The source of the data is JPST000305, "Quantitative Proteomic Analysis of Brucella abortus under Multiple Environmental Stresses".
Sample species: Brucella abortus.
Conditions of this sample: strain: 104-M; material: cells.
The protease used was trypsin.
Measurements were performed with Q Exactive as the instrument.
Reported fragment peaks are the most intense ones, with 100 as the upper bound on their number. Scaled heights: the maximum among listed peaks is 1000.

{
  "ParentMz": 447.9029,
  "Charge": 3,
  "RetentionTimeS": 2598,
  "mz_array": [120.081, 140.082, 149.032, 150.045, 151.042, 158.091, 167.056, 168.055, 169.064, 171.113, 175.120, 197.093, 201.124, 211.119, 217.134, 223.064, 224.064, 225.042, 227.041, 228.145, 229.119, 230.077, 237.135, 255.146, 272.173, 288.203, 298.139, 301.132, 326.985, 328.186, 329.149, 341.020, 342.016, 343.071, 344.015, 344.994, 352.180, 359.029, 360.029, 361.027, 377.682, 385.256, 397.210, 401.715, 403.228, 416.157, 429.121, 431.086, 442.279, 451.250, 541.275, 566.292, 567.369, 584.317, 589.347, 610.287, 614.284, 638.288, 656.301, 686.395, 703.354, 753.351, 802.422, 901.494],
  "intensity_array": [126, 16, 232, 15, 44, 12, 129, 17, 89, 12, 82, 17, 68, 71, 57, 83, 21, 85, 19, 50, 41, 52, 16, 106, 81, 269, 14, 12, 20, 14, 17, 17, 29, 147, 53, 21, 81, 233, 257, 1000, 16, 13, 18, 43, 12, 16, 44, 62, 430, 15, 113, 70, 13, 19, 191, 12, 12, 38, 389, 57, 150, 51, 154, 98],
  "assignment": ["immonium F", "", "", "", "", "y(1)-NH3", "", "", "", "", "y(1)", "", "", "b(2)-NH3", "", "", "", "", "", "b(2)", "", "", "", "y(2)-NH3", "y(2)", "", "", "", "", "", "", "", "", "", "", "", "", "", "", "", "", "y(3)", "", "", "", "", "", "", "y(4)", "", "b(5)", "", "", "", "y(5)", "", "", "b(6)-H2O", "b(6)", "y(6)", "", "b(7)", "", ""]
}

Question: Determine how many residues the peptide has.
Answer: Number of residues: 12.

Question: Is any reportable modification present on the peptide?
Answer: Nope.

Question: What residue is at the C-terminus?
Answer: Arginine, i.e. R.

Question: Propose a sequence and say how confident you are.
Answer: ARPTDDPFGIPR
Assignment confidence: 0.99
Other candidates: none in contention